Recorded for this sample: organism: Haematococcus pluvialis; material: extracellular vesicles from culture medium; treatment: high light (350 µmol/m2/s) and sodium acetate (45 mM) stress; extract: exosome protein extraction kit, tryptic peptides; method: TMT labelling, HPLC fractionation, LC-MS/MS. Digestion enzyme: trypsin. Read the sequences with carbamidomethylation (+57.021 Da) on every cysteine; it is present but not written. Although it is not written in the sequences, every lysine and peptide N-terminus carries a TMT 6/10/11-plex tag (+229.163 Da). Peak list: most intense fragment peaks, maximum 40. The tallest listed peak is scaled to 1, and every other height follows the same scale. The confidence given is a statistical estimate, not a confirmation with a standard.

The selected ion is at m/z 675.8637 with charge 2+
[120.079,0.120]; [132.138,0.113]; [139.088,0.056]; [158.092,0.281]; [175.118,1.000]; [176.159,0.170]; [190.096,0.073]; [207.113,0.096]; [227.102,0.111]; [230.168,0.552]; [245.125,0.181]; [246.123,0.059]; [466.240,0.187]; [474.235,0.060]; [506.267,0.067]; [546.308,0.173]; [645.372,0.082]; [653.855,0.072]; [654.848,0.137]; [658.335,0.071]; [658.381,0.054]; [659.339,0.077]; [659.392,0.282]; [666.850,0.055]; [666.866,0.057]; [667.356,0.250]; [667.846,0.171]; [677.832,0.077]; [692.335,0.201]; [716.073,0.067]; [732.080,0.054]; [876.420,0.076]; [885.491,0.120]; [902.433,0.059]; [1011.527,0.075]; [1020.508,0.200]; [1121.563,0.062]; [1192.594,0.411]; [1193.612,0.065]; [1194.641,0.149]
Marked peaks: 120.079 = F immonium; 158.092 = y1-17; 175.118 = y1; 227.102 = internal-PE; 230.168 = whole tag; 466.240 = y4; 546.308 = b3; 659.392 = b4; 667.356 = prec-17^2; 692.335 = y6; 885.491 = b6; 902.433 = y8-17; 1011.527 = b8-18; 1020.508 = y9
Top candidate: TTNLPEGSFR, 99%
Molecular formula: C56[13C]4H96N15[15N]O19 | Calculated mass: 1349.7142 Da | Mass error: -1.0 ppm | Matched intensity: 58% | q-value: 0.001 | Source protein: Brr2 N-terminal helicase PWI domain-containing protein (HaLaN_20249, A0A699ZJ09) | Position in protein: 217-226 | Measured neutral mass: 1349.713 Da | Stretches of unproven order: T2-N3, P5-E6, G7-F9